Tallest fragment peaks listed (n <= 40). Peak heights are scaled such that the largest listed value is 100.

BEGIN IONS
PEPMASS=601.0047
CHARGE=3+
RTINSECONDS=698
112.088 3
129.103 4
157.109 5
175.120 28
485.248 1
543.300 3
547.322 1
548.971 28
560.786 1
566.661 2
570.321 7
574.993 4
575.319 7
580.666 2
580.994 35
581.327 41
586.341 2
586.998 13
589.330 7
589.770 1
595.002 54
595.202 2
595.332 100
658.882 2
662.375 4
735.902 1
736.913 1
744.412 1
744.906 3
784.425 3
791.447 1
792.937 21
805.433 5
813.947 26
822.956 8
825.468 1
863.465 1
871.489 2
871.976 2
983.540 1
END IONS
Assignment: RAQEQVLSARPYARR
Conf.: high, 99%
Modified residues: none
Elemental formula: C76H129N29O22
Theoretical neutral mass: 1799.9867 Da
Error: +3.1 ppm
Explained intensity: 64%
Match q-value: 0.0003
Source protein: ATP synthase gamma chain (atpG, A0A1M6HNZ6)
Observed mass: 1799.992 Da
Interpreted peaks: 112.088: imm. R-NH3; 157.109: y1-H2O+; 175.120: y1+; 485.248: b4+; 548.971: y14+++; 570.321: b10++; 586.341: y10-NH3++; 595.002: parent-H2O+++; 595.332: parent-NH3+++; 658.882: y11++; 662.375: y5+; 735.902: b13++; 805.433: b14-NH3++; 813.947: b14++; 822.956: y14++; 825.468: b7+; 983.540: b9+

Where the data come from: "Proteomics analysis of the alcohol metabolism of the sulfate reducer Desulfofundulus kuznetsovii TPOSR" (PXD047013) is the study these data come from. Taxon: Desulfofundulus sp. TPOSR. Experimental condition: strain: TPOSR (DSM 110707); genome: GCF_011393055.1; material: cells; treatment: lactate (20 mM) as electron donor; time: mid-exponential phase. The protease here was trypsin. MS instrument: Orbitrap Exploris 480 | fragmentation: HCD.